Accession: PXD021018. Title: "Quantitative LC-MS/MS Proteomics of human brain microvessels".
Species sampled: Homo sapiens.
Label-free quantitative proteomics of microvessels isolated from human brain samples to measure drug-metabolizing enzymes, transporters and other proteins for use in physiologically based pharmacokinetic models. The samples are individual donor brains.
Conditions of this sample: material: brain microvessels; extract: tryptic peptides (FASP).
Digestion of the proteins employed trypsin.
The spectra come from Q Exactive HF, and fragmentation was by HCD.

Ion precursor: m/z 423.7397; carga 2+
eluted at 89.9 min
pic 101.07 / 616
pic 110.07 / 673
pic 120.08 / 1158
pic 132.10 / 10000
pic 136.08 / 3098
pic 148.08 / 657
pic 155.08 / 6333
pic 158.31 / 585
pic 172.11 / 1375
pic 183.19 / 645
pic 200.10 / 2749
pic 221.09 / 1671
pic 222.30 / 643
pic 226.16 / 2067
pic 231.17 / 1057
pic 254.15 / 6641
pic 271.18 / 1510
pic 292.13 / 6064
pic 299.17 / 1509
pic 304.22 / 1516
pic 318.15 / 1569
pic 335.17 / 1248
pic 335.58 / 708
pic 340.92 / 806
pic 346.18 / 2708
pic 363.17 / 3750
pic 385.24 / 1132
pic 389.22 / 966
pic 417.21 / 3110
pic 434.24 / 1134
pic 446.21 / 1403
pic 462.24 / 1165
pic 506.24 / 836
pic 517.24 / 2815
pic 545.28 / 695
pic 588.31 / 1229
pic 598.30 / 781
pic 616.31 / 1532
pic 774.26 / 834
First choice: YGAAVPGVL
Certainty: confident, 99%
PTMs: none
Elemental formula: C40H63N9O11
Calculated monoisotopic mass: 845.4647 Da
Bonds covered: 6 of 8
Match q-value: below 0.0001
Protein: Elastin (ELN, P15502)
Measured neutral mass: 845.465 Da
Peptide ends: one end was not made by the enzyme
What each peak is: 132.10 [y1], 231.17 [y2], 385.24 [y4], 221.09 [b2], 292.13 [b3], 363.17 [b4], 462.24 [b5], 616.31 [b7], 598.30 [b7-18], 335.17 [a4], 434.24 [a5], 588.31 [a7], 200.10 [internal GAA], 254.15 [internal VPG], 299.17 [internal GAAV], 136.08 [imm Y]